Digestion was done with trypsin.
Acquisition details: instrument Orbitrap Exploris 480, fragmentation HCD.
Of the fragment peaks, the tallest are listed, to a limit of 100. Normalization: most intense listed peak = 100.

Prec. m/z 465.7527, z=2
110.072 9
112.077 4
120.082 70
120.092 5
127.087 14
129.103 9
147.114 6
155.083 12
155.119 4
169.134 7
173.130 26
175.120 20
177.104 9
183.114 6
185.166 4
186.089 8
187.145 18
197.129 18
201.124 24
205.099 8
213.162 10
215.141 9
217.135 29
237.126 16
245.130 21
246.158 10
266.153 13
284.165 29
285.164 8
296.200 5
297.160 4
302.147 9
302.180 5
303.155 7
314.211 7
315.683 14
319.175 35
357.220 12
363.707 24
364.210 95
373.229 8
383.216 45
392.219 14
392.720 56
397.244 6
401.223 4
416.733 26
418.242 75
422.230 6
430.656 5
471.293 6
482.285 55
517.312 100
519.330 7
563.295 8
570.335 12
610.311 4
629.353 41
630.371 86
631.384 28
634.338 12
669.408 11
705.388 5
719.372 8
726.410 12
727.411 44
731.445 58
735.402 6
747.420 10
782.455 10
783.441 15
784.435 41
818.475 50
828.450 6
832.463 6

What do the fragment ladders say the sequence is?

Neutral mass 929.491 Da (precursor m/z 465.7527, 2+).

y series, C-terminal end first, starting from the mass of water plus a proton (19.018):
y1 175.120: +156.102 = R
y2 246.158: +71.038 = A
y3 383.216: +137.058 = H
y4 482.285: +99.069 = V
y5 629.353: +147.068 = F
y6 726.410: +97.057 = P
y7 783.441: +57.031 = G
From the last y ion up to MH+: 147.06 = F

Here is the b series, read from the N-terminus and starting from a proton (1.007):
b2 205.099: +204.092 = perhaps F + G (order unknown)
b3 302.147: +97.048 = P

The sequence assigned to this spectrum is FGPFVHAR, and its computed mass is 929.487 Da.

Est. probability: 99%
Annotation: y1 (175.12) | y2 (246.16) | y3 (383.22) | y4 (482.29) | y5 (629.35) | y6 (726.41) | y6++ (363.71) | y7 (783.44) | y7++ (392.22) | b2 (205.10) | b3 (302.15) | a2 (177.10) | GPFV internal (401.22) | immonium H (110.07) | immonium F (120.08)